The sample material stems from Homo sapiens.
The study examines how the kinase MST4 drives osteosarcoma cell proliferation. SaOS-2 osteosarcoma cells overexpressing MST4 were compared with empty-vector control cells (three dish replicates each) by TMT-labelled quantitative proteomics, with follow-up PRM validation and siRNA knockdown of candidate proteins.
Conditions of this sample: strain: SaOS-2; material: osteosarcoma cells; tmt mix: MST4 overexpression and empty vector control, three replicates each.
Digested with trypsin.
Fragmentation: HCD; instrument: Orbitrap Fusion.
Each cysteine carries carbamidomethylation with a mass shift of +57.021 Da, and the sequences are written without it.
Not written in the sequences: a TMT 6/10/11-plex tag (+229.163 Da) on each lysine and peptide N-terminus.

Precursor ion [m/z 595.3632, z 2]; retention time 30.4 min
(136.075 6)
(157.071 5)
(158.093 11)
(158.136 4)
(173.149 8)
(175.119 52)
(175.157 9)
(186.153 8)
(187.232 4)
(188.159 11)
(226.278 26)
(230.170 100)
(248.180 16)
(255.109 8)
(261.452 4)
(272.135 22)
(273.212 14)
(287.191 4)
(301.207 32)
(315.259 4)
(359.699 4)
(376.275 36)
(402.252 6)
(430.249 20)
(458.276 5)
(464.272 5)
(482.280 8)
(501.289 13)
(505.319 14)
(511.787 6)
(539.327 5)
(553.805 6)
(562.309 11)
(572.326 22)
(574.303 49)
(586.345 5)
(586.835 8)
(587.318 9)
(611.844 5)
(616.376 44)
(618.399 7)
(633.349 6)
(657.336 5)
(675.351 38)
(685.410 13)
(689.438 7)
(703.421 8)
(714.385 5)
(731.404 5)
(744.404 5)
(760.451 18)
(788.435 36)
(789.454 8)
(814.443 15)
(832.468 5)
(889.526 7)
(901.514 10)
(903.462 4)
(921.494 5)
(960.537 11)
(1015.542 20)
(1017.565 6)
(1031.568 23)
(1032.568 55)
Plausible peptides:
- AEAALEK (prob. 98%)
Precursor mass error: -0.1 ppm | Share of listed intensity explained: 32% | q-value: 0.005 | Measured neutral mass: 1188.712 Da | Residues the ladder does not order: none
Fragment ions: y1 376.275; y2 505.319; y3 618.399; y4 689.438; y6 889.526; b1 301.207; b2 430.249; b3 501.289; b4 572.326; b5 685.410; b6 814.443; a1 273.212; a2 402.252; intact tag 230.170